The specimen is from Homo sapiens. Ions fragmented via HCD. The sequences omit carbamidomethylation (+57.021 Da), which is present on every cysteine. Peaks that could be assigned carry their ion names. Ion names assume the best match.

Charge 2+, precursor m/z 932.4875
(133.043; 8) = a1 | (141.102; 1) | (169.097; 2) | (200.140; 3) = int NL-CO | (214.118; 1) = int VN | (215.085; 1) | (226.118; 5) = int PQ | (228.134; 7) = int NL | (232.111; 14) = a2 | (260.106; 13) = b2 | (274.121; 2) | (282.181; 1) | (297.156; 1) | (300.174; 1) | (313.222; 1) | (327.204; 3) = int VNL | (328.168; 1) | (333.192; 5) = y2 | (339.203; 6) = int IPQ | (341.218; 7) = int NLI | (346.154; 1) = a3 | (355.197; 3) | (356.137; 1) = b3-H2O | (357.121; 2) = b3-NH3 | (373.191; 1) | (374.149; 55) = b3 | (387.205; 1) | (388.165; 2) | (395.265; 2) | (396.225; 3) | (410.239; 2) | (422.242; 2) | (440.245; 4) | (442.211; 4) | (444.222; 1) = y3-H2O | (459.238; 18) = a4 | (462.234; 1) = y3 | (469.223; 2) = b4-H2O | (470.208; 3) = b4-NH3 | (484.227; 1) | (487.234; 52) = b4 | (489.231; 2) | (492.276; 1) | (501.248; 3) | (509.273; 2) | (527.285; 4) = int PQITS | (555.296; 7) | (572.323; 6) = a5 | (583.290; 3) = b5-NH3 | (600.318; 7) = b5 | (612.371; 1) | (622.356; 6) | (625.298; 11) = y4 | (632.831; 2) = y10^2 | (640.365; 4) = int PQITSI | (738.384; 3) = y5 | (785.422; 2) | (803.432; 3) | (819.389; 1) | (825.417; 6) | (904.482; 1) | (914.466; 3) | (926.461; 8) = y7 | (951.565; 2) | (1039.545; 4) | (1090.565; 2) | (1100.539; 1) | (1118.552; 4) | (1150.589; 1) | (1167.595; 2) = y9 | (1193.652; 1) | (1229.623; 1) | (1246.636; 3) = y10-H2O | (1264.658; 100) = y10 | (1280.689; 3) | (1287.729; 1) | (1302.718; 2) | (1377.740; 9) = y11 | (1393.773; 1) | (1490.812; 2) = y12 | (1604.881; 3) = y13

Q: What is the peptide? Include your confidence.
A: CVNLIPQITSIYEWK, probability 99%

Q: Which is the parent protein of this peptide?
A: Protein CutA (CUTA, O60888), residues 96 to 110.

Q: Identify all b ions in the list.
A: b2, b3, b4 and b5.

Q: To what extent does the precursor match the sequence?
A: The calculated m/z is 932.4873, so the error is +0.2 ppm.